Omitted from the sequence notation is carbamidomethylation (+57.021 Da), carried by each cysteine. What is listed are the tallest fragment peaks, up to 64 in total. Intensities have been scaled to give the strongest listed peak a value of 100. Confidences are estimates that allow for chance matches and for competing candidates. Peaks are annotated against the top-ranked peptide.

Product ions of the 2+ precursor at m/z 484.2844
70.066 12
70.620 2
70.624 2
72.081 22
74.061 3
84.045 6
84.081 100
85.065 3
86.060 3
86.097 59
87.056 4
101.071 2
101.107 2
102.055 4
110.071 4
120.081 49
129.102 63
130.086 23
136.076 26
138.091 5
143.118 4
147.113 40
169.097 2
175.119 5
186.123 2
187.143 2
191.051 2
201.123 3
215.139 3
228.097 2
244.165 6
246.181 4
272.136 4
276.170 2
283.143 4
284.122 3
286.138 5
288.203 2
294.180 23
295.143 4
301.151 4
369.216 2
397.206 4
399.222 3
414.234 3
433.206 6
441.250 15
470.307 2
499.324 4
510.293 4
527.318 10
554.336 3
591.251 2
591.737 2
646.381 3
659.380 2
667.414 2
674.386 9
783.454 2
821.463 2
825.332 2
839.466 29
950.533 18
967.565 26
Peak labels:
y1+ +K 147.113
y2+ +F 294.180
y3+ +F 441.250
y4+ +I 554.336
y5+ +L 667.414
y7+ +GD 839.466
b2+ +KG 186.123
b3+ +D 301.151
b4+ +L 414.234
b5+ +I 527.318
b6+ +F 674.386
b7+ +F 821.463
y1-H2O+ 129.102
y1-NH3+ 130.086
y2-H2O+ 276.170
b2-NH3+ 169.097
b3-H2O+ 283.143
b3-NH3+ 284.122
b4-NH3+ 397.206
b5-NH3+ 510.293
a1+ 101.107
a5+ 499.324
precursor+ 967.565
int GDL 286.138
int FF 295.143
int GDLI 399.222
imm. K-NH3 84.081
imm. L/I 86.097
imm. F 120.081
Interpretation: KGDLIFFK
Posterior probability: 99%
Modified residues: none
Calculated mass: 966.5539 Da
Matched intensity: 74%
Measured neutral mass: 966.554 Da
Residues whose order the peaks leave open: none

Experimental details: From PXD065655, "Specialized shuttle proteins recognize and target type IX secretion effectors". This sample is of Flavobacterium johnsoniae origin. The sample: strain: CJ1827 (streptomycin-resistant derivative of ATCC 17061); material: cell lysate; medium: Casitone Yeast Extract (CYE); extract: anti-GFP co-immunoprecipitation after DSSO cross-linking. Protein cleavage by trypsin. Mass spectrometer: Q Exactive Plus. Where isotope peaks gave a fragment's charge, it was converted to its singly charged m/z.